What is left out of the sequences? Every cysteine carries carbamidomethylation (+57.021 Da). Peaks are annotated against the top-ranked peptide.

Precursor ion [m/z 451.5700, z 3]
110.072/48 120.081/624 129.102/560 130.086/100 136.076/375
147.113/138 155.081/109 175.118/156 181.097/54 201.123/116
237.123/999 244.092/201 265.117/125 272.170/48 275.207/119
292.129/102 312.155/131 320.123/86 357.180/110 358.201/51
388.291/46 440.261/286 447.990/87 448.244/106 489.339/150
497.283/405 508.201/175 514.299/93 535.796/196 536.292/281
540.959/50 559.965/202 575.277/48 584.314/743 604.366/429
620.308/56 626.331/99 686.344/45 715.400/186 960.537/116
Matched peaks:
147.113: y1 +K
275.207: y2 +K
388.291: y3 +I
489.339: y4 +T
604.366: y5 +N[+0.9840]
960.537: y8 +DIQ
626.331: y10(2+) +YQ
265.117: b2 +TY
508.201: b4 +QD
129.102: y1-18
130.086: y1-17
715.400: y6-17
358.201: y6-17(2+)
535.796: y9-18(2+)
536.292: y9-17(2+)
237.123: a2
244.092: internal-QD
292.129: internal-YQ
136.076: imm Y
Proposed peptides: {"TYQDIQN[+0.9840]TIKK": "90%"}
Modified residues: deamidation on N7
Mass error: -7.5 ppm
Intensity explained: 55%
Protein's organism: Homo sapiens
Neutral mass: 1351.688 Da
Stretches of unproven order: I5-Q6

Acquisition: Species: Homo sapiens. Digestion of the proteins employed trypsin. The technique used to fragment the peptides was HCD.